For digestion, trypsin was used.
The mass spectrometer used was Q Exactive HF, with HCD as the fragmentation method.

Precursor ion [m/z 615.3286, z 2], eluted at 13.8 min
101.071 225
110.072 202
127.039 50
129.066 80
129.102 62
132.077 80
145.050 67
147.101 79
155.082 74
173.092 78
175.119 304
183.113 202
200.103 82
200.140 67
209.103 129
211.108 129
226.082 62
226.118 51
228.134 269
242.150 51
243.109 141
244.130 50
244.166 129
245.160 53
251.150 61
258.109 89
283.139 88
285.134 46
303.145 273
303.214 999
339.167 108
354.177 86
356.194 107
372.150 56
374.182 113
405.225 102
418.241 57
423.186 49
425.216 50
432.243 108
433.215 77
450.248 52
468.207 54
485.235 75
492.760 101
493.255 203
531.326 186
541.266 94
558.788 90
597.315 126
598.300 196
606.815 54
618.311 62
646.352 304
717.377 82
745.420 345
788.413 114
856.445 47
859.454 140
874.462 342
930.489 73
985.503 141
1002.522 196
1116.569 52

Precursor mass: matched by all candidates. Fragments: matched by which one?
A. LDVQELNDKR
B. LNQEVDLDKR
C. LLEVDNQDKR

Answer: B, LNQEVDLDKR.

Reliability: very high
Marked peaks: y2 = 303.21, y6 = 745.42, y7 = 874.46, y5 = 646.35, y1 = 175.12, b2 = 228.13, immonium Q = 101.07, y8-NH3^2 = 493.26, y8 = 1002.52, y4 = 531.33, NQ internal = 243.11, y8-NH3 = 985.50, b2-NH3 = 211.11, b3-NH3 = 339.17, b3 = 356.19, y8-H2O^2 = 492.76, y9^2 = 558.79, QE internal = 258.11, b4 = 485.24, a2 = 200.14, y3 = 418.24, NQE internal = 372.15, p-NH3^2 = 606.82, b4-NH3 = 468.21, y9 = 1116.57, DK internal = 244.13, y7-H2O = 856.45